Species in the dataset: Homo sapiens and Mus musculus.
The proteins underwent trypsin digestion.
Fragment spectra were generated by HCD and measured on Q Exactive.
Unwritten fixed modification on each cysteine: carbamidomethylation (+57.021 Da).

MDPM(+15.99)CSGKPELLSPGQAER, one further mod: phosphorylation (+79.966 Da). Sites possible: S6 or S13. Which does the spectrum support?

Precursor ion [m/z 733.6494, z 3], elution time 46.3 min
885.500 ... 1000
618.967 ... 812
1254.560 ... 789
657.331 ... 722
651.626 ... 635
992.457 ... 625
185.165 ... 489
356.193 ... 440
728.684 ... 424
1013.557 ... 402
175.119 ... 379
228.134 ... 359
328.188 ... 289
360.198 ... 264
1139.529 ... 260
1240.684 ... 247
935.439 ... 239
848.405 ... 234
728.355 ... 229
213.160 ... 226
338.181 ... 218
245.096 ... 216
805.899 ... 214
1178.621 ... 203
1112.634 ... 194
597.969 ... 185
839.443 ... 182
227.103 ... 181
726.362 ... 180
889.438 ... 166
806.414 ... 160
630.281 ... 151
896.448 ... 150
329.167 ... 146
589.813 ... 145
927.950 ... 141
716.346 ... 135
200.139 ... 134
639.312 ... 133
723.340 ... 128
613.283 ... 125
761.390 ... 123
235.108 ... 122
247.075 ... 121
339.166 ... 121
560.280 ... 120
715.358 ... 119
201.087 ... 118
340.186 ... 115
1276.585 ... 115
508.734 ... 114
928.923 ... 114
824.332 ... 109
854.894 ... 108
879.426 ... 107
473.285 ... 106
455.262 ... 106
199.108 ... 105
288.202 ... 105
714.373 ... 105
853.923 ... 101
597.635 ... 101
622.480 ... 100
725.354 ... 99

The modification resides on S13; written in full, MDPM(+15.99)CSGKPELLS(+79.97)PGQAER. The ion evidence from y7 at 824.332 and y11 at 1276.585 matches a modified S13 and not a modification on S6.

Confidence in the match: firm, 99%
Annotated peaks: 175.119 -> y1, 560.280 -> y5, 657.331 -> y6, 329.167 -> y6 2+, 824.332 -> y7, 1276.585 -> y11, 854.894 -> y15 2+, 651.626 -> y17 3+, 247.075 -> b2, 726.362 -> y7-H3PO4, 839.443 -> y8-H3PO4, 1178.621 -> y11-H3PO4, 589.813 -> y11-H3PO4 2+, 630.281 -> y11-NH3 2+, 805.899 -> y15-H3PO4 2+, 879.426 -> y16-H3PO4 2+, 927.950 -> y17-H3PO4 2+, 340.186 -> int. PEL